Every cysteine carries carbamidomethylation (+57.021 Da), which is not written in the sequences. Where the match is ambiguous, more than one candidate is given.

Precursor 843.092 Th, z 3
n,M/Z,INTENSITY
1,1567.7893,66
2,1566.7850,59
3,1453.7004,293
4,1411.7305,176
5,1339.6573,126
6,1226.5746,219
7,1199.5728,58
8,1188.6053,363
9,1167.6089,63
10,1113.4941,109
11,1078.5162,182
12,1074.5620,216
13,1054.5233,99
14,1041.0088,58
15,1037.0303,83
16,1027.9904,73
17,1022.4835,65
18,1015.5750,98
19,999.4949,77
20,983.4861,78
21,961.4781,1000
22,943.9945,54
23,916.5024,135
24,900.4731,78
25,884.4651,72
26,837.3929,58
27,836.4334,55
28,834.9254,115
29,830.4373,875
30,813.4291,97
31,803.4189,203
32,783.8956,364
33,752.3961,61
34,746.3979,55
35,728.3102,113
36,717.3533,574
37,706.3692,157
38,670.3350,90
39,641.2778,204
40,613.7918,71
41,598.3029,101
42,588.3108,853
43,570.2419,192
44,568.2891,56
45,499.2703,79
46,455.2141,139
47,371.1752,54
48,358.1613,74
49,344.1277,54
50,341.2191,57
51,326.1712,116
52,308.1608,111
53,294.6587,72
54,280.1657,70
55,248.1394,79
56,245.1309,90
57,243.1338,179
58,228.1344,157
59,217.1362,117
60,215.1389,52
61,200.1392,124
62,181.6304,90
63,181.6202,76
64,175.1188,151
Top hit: [-17.0265]-QTLEDASKPCLINIMIEPQSTR (high)
PTMs: cyclisation to pyroglutamate on the N-terminus | Formula: C107H179N29O37S2 | Backbone bonds with an ion: 15 of 21 | Observed mass: 2526.254 Da | Residues the ladder does not order: Q1-L3, P9-C10, P18-T21
Peak identities: y1 175.12, int IN-CO 200.14, int TL 215.14, int IM-CO 217.14, int IN 228.13, int LE 243.13, int IM 245.13, y5^2 294.66, b3-H2O 308.16, b3 326.17, int LIN 341.22, int LED 358.16, int PCL 371.18, b4 455.21, int KPCL 499.27, b5 570.24, y5 588.31, int PCLIN 598.30, b11^2 613.79, b6 641.28, b12^2 670.34, y6 717.35, b7 728.31, b14^2 783.90, y7 830.44, y14^2 836.43, y15^2 900.47, y16^2 943.99, y8 961.48, y18^2 1037.03, y9 1074.56, b10 1113.49, y10 1188.61, b11 1226.57, b12 1339.66, b13 1453.70, b14 1566.79, b14 M+1 1567.79
Likely interfering peptide: QFPFLASNYEVIMK, 2+, precursor 843.93. Ions: y8 983.49, y9 1054.52, y10 1167.61, y12 1411.73

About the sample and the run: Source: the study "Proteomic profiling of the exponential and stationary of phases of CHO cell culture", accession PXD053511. The sample derives from Cricetulus griseus. Sample details: strain: CHO-K1GS (non-antibody producing); material: cell pellet; medium: CD FortiCHO with 4 mM L-glutamine; treatment: cycloheximide before harvest; dose: 100 µg/ml for 5 min; time: 96 h (exponential phase). Digestion protease: trypsin. The spectra come from Orbitrap Eclipse, and fragmentation was by HCD.